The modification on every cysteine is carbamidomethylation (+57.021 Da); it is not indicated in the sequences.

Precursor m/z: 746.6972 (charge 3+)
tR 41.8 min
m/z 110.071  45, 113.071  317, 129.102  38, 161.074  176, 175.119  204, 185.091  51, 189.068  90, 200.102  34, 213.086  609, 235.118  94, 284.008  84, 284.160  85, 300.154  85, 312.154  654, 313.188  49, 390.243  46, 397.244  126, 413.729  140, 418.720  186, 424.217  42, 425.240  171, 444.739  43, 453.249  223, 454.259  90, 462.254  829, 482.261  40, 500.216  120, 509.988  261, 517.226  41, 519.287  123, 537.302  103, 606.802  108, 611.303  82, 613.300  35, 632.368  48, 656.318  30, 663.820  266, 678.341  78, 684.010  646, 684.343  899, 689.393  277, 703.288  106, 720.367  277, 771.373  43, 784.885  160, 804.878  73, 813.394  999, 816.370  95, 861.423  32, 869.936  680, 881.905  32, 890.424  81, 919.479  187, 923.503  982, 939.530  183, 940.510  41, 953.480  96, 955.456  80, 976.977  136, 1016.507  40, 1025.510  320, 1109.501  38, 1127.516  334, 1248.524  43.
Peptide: GMPDVLGELNSSDPHGIESKR
P(correct): 99%
PTMs: none; Formula: C93H152N28O34S; Monoisotopic mass: 2237.0746 Da; Error: -2.2 ppm; Protein match: Transcription factor RelB (RELB, Q01201); Protein positions: 414-434; Stretches of unproven order: G1-M2, S11-D13, S19-K20
Ion assignments:
m/z 110.071: immonium H
m/z 161.074: a(2)
m/z 175.119: y(1)
m/z 185.091: PD-CO internal
m/z 189.068: b(2)
m/z 213.086: PD internal
m/z 235.118: PH internal
m/z 300.154: LGE internal
m/z 312.154: PDV internal
m/z 390.243: y(3)
m/z 413.729: y(7)++
m/z 425.240: PDVL internal
m/z 453.249: y(8)-H2O++
m/z 462.254: y(8)++
m/z 482.261: PDVLG internal
m/z 500.216: b(5)
m/z 519.287: y(4)
m/z 606.802: y(11)++
m/z 611.303: PDVLGE internal
m/z 613.300: b(6)
m/z 632.368: y(5)
m/z 663.820: y(12)++
m/z 684.010: y(19)+++
m/z 684.343: y(19)+++ 13C
m/z 689.393: y(6)
m/z 720.367: y(13)++
m/z 784.885: y(14)++
m/z 804.878: y(15)-NH3++
m/z 813.394: y(15)++
m/z 861.423: y(16)-NH3++
m/z 869.936: y(16)++
m/z 919.479: y(17)++
m/z 923.503: y(8)
m/z 976.977: y(18)++
m/z 1016.507: y(19)-H2O++
m/z 1025.510: y(19)++

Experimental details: Organism(s): Homo sapiens. The digestion used trypsin. Frag. method: HCD.